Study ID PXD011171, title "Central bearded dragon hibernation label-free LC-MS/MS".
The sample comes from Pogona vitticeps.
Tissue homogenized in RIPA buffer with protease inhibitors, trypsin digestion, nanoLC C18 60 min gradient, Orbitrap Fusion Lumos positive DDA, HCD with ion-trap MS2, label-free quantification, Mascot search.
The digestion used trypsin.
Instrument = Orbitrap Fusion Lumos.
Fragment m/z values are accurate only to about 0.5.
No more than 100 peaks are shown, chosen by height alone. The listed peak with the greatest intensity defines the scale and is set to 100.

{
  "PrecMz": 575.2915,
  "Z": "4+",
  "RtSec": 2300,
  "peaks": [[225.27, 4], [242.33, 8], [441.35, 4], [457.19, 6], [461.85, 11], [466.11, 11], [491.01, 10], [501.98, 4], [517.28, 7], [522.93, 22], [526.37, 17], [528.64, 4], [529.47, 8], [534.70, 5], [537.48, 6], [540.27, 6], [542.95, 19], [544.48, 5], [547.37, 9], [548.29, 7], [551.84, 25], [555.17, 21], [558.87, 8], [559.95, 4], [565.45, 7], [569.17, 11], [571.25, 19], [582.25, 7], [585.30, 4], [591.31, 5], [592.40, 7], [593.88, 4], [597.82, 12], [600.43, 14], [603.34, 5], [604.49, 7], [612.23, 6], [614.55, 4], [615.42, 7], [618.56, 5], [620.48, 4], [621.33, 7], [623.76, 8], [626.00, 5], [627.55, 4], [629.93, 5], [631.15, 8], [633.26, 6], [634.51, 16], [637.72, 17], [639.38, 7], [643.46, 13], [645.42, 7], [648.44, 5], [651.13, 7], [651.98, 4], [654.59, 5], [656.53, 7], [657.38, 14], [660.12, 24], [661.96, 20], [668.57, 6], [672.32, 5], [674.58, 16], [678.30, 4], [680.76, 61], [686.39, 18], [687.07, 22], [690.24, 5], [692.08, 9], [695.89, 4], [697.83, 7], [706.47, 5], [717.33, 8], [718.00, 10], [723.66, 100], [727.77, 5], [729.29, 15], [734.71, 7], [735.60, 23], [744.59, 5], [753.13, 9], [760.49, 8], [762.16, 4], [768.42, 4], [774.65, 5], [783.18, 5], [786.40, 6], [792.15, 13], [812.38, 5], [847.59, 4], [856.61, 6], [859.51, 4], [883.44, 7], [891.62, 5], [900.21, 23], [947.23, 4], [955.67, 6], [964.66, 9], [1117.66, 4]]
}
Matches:
1. IQEESELSHKEEVDKLQEK (0.99)
Modified residues: none
Theoretical neutral mass: 2297.1387 Da
Explained intensity: 25%
Protein: Neurabin-2 isoform X1 (PPP1R9B, A0A6J0TRQ9)
Location: 816-834
Fragment matches:
| m/z | ion |
|---|---|
| 680.76 | y17-H2O(3+) or y17-NH3(3+) |
| 735.60 | y12(2+) |
| 900.21 | y15(2+) |
| 729.29 | y18(3+) |
| 600.43 | y15(3+) |
| 792.15 | y13(2+) |
| 643.46 | y16(3+) |
| 569.17 | b5-H2O |
| 461.85 | y11(3+) |
| 964.66 | y16(2+) |
| 692.08 | y11(2+) |
| 623.76 | y10(2+) |
| 242.33 | b2 |
| 760.49 | y6 |
| 645.42 | y5 |
| 517.28 | y4 |
| 856.61 | y14(2+) |
| 1117.66 | y9 |
| 859.51 | y7 |